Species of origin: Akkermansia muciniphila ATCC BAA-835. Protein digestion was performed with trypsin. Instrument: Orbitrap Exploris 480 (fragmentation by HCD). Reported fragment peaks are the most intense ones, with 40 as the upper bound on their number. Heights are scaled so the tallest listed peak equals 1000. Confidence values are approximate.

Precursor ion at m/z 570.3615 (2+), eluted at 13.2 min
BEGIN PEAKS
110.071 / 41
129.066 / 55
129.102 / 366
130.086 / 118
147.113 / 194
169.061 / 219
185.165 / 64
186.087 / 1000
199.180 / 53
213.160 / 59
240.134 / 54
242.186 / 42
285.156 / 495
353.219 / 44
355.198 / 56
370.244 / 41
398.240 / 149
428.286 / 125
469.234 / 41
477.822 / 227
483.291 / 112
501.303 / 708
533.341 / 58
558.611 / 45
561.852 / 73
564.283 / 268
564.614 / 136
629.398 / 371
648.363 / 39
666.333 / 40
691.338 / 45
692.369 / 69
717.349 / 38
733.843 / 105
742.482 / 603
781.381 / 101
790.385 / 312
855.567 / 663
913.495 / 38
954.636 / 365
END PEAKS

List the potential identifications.
GQVIIKPGTVK, 0.99

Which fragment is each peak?
m/z 129.10: y(1)-H2O
m/z 130.09: y(1)-NH3
m/z 147.11: y(1)
m/z 169.06: b(2)-NH3
m/z 185.17: internal VI-CO
m/z 186.09: b(2)
m/z 213.16: internal VI
m/z 242.19: internal IK
m/z 285.16: b(3)
m/z 355.20: internal PGTV
m/z 370.24: a(4)
m/z 398.24: b(4)
m/z 428.29: y(8)²⁺
m/z 477.82: y(9)²⁺
m/z 483.29: y(5)-H2O
m/z 501.30: y(5)
m/z 533.34: y(10)-NH3²⁺
m/z 561.85: precursor-NH3²⁺
m/z 629.40: y(6)
m/z 742.48: y(7)
m/z 855.57: y(8)
m/z 954.64: y(9)